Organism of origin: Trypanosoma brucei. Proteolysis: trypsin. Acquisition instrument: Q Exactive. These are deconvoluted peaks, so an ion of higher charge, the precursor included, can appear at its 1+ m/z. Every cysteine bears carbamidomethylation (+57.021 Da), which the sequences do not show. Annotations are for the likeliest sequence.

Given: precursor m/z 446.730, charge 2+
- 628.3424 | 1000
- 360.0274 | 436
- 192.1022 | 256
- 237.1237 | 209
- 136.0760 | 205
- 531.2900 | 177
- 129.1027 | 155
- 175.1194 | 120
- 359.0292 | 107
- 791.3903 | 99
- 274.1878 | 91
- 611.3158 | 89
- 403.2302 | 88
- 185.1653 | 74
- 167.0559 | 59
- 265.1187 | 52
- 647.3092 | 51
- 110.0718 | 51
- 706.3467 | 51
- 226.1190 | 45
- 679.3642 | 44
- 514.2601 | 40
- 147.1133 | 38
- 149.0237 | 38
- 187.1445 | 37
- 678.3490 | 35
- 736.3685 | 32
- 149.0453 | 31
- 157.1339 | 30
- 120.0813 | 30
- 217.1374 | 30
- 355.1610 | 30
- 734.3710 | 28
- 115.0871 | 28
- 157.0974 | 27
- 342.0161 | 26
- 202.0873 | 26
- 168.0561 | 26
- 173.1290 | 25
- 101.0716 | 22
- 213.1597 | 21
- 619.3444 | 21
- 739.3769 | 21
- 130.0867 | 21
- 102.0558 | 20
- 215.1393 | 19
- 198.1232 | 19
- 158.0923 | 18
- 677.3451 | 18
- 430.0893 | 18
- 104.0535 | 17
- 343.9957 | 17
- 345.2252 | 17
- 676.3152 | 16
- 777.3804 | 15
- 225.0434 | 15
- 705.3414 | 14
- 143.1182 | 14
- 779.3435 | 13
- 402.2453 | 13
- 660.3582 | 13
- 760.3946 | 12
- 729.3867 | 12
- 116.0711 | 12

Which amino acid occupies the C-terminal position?
R (arginine).

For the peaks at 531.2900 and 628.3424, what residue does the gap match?
The match is proline (P): gap 97.0524, residue mass 97.0528.

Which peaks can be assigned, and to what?
- y_1 +R, 175.1194
- y_2 +V, 274.1878
- y_3 +E, 403.2302
- y_4 +Q, 531.2900
- y_5 +P, 628.3424
- y_6 +T, 729.3867
- b_2 +YT, 265.1187
- y_1-NH3, 158.0923
- y_4-NH3, 514.2601
- y_5-NH3, 611.3158
- a_2, 237.1237
- int PQ-CO, 198.1232
- int PQ, 226.1190
- int PQE, 355.1610
- imm. Q, 101.0716
- imm. E, 102.0558
- imm. Y, 136.0760

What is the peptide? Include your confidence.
{"YTPQEVR": 0.99}